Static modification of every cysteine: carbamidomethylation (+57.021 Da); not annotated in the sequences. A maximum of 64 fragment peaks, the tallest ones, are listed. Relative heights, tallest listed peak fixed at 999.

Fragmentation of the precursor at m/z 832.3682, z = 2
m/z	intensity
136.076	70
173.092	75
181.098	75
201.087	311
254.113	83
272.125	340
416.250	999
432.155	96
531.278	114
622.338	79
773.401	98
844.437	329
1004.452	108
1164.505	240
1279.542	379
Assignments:
416.250: y4
531.278: y5
773.401: y7
844.437: y8
1164.505: y10
1279.542: y11
201.087: b2
272.125: b3
254.113: b3-H2O
173.092: a2
Proposed peptide: EAALDCCAEIDPTAK [99%]
PTMs: only the fixed ones
Monoisotopic mass: 1662.7229 Da
Matched intensity: 87%
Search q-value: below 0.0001
Stretches of unproven order: E1-A2, E9-I10, P12-K15

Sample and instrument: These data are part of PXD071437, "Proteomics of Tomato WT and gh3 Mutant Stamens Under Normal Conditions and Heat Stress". Sample origin: Solanum lycopersicum. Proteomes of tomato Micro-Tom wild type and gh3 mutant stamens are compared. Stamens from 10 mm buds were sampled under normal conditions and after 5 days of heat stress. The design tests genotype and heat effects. Sample conditions: strain: Micro-Tom; material: stamens from 10 mm floral buds. Cleaved with trypsin. MS used: Q Exactive.